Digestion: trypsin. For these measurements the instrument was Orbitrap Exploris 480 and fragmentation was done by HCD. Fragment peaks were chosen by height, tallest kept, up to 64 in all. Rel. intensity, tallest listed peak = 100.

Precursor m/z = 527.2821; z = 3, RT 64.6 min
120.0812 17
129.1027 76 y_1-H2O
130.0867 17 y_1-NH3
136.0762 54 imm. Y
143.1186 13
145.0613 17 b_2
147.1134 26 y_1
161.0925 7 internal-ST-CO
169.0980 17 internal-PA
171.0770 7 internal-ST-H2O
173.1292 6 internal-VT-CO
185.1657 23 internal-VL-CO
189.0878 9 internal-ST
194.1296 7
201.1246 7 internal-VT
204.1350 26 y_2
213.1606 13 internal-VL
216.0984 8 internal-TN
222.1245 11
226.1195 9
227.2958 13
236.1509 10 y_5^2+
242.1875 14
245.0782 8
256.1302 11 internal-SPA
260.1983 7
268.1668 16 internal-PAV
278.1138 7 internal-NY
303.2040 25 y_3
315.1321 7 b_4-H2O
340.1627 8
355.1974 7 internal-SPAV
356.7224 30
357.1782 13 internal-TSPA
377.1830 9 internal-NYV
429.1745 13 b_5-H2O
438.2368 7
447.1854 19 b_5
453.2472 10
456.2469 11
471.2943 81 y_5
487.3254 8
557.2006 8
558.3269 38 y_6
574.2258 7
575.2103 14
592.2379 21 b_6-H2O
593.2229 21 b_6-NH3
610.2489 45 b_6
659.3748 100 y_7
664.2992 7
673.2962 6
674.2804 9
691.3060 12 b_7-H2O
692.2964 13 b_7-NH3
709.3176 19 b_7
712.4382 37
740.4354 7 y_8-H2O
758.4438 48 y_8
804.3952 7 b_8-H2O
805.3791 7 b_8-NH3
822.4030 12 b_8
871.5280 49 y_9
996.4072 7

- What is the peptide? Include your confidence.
  SGSTNYVLVTSPAVGK
Confidence: 99%
Not ruled out: n/a

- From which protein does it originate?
  tRNA (guanine(37)-N1)-methyltransferase (AT9943_LOCUS13765, A0A7G2ERT9), residues 677 to 692; the same sequence is also encoded elsewhere (other genes: 2).

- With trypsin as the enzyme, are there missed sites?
  None present.

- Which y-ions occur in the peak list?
  y1, y2, y3, y5, y6, y7, y8 and y9.